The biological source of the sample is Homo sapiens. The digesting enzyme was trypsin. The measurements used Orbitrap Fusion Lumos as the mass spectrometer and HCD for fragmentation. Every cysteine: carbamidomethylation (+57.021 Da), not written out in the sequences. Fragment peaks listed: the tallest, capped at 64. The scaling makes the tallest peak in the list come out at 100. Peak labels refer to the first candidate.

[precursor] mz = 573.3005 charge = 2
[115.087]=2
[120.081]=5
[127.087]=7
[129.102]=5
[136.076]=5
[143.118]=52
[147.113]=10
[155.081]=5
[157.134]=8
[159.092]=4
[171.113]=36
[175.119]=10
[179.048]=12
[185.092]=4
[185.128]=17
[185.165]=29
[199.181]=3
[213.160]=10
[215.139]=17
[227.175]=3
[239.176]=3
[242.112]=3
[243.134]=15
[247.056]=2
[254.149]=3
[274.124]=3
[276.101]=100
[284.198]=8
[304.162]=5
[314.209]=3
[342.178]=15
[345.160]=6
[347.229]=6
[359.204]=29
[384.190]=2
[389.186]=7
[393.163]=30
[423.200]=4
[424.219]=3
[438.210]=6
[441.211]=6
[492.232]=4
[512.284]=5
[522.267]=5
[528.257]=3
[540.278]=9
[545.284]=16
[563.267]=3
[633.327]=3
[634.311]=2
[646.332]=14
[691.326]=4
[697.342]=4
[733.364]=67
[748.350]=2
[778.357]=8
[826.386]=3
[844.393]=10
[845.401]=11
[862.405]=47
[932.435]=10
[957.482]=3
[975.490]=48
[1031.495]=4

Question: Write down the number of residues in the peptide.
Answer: Residues: 10.

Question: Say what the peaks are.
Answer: y1 = 175.119, y3 = 359.204, y4 = 545.284, y5 = 646.332, y6 = 733.364, y7 = 862.405, y8 = 975.490, b2 = 171.113, b3 = 284.198, y3-NH3 = 342.178, y4-NH3 = 528.257, y7-H2O = 844.393, y8-H2O = 957.482, a2 = 143.118, int(PS) = 185.092, int(VL-CO) = 185.165, int(VL) = 213.160, int(LE-CO) = 215.139, int(LE) = 243.134, immonium W = 159.092, y7-H2O iso1 = 845.401

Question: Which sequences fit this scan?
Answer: AVLESTWPSR
Probability correct: 0.99